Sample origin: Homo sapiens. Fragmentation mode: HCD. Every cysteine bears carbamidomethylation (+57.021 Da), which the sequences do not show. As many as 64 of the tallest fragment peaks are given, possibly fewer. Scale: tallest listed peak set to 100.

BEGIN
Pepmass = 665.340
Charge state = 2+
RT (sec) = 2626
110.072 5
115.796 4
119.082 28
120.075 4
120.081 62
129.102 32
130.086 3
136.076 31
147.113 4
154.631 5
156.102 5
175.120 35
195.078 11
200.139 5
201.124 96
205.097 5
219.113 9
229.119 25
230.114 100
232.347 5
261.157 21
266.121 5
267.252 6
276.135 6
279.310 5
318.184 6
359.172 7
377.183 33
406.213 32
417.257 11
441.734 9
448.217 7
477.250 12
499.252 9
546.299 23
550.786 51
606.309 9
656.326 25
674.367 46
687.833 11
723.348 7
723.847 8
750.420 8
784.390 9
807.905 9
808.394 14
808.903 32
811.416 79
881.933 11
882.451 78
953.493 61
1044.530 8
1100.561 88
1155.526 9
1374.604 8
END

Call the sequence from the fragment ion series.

The precursor, m/z 665.340 with charge state 2+, has neutral mass 1328.665 Da.

y ladder as read from the C-terminus, with water plus a proton (19.018) as the base:
y1 175.120: +156.102 = R
y3 417.257: +242.137 = a mass that would fit E + L/I, or K + N
y4 546.299: +129.042 = E
y5 674.367: +128.068 = Q
y6 811.416: +137.049 = H
y7 882.451: +71.035 = A
y8 953.493: +71.042 = A
y9 1100.561: +147.068 = F
Mass difference, last y ion to MH+: 229.11 = a mass that would fit Q + T

The b-ion series, read from the N-terminus, with a start of 1.007 (one proton):
b2 230.114: +229.107 = a mass that would fit Q + T
b3 377.183: +147.069 = F
b4 448.217: +71.034 = A
b6 656.326: +208.109 = a mass that would fit A + H

These singly charged ions give only part of the sequence: [229.107 Da]FAAHQE[242.137 Da]R.

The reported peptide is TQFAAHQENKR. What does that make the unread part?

229.107 = TQ (calculated 229.106)
242.137 = NK (calculated 242.138)
Total: 1328.659 Da calculated, 1328.665 Da from the precursor.

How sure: very strong, 99%
Peak annotations: 110.072 (H immonium), 120.081 (F immonium), 175.120 (y(1)+), 219.113 (internal FA), 230.114 (b(2)+), 276.135 (internal QF), 359.172 (b(3)-H2O+), 377.183 (b(3)+), 406.213 (y(6)++), 417.257 (y(3)+), 441.734 (y(7)++), 448.217 (b(4)+), 477.250 (y(8)++), 546.299 (y(4)+), 550.786 (y(9)++), 606.309 (y(10)-NH3++), 656.326 (b(6)+), 674.367 (y(5)+), 811.416 (y(6)+), 882.451 (y(7)+), 953.493 (y(8)+), 1100.561 (y(9)+)